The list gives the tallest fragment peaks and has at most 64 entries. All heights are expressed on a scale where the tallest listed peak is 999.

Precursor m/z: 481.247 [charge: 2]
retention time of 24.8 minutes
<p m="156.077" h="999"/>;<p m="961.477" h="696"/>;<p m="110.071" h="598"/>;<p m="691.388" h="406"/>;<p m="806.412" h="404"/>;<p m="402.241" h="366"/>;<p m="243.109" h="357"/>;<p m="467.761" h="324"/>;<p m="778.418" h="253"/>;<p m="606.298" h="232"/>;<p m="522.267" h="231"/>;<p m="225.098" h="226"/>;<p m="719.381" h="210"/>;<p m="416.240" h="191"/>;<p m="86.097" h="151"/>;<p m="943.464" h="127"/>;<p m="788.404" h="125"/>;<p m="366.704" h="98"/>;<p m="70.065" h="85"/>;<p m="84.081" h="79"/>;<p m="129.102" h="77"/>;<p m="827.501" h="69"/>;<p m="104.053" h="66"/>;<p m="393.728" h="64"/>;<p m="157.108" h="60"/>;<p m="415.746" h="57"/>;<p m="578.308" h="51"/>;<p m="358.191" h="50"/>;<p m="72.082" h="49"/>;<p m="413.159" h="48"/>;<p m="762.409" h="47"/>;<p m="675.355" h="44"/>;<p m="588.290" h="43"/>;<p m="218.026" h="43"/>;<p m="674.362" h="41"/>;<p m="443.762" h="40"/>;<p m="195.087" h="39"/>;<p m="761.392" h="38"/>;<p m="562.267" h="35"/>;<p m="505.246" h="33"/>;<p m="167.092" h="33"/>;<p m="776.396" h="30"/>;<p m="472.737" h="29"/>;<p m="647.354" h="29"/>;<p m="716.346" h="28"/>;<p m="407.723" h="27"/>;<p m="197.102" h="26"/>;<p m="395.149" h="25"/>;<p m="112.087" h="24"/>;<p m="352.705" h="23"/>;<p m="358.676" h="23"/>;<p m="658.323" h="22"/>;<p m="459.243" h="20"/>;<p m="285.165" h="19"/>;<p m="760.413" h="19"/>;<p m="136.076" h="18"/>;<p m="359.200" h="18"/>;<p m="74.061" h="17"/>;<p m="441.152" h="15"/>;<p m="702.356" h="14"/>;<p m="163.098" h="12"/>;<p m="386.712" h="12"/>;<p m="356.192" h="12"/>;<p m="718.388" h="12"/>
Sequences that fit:
#1 RQYGTISH | very high, 98%
Chemical formula: C41H64N14O13; Calculated mass: 960.4777 Da; Bond coverage: 5 of 7; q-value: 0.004; Protein: Amyloid beta precursor like protein 2 (APLP2, Q06481); Location: 719-726; Order not fixed by the main ion series: R1-Q2, Y3-G4
Peak annotations:
mz,ion
74.061,immonium T
86.097,immonium L/I
110.071,immonium H
112.087,immonium R-NH3
136.076,immonium Y
156.077,y1
225.098,y2-H2O
243.109,y2
285.165,b2
356.192,y3
472.737,precursor-NH3++
505.246,b4
588.290,b5-H2O
606.298,b5
691.388,a6
702.356,b6-NH3
719.381,b6
778.418,a7
788.404,b7-H2O
806.412,b7
961.477,precursor

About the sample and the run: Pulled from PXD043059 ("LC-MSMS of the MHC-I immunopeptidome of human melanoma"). Source species: Homo sapiens. Sample details: extract: MHC class I immunoprecipitated peptides. No protease was added before measurement. Acquisition instrument: orbitrap.